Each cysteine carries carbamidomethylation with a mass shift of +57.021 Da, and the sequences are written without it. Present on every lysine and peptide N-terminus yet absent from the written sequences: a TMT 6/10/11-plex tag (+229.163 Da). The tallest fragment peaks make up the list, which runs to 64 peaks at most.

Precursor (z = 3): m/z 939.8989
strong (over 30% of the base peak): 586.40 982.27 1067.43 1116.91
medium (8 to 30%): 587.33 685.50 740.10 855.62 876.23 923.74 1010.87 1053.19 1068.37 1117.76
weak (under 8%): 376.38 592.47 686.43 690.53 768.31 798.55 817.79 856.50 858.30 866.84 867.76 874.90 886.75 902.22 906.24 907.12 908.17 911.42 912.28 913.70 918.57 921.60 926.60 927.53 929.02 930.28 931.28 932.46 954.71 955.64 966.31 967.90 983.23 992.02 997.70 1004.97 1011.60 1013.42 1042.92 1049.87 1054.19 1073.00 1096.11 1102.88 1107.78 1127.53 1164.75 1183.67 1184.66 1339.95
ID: REAQELNLPVVGSQLVGLVPLK
Confidence: 0.99
Formula: C122[13C]8H223N31[15N]2O35 | Share of listed intensity explained: 64% | From protein: Formimidoyltransferase-cyclodeaminase (Ftcd, O88618) | Protein positions: 255-276 | Taxon: Rattus norvegicus | Order not shown by the fragments: R1-L8, P9-V11, G12-Q14, V19-L21
Interpreted peaks: 1116.91 -> y19^2 or b19^2, 1067.43 -> b18^2, 586.40 -> y3 or b3, 982.27 -> b16^2, 855.62 -> y6, 685.50 -> y4, 1010.87 -> b17^2, 876.23 -> b14^2, 923.74 -> b15-18^2, 740.10 -> b11^2, 1183.67 -> b8, 856.50 -> y6 iso1, 954.71 -> y7, 376.38 -> y1, 798.55 -> y5, 955.64 -> y7 iso1, 1339.95 -> y11, 1184.66 -> b8 iso1

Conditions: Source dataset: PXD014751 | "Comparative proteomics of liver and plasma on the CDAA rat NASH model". The origin of the sample is Rattus norvegicus. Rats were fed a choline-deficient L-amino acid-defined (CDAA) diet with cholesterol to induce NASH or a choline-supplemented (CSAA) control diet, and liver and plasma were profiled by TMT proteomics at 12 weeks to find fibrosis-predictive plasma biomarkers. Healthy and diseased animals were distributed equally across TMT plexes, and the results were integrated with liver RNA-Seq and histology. The sample: strain: Han Wistar (RjHan:WI); time: 12 weeks on diet; diet: CDAA and CSAA animals mixed in one TMT plex. Digestion: trypsin. Instrument and fragmentation method: Orbitrap Fusion Lumos, CID. Fragments were measured at unit resolution, so match them within 0.5 m/z.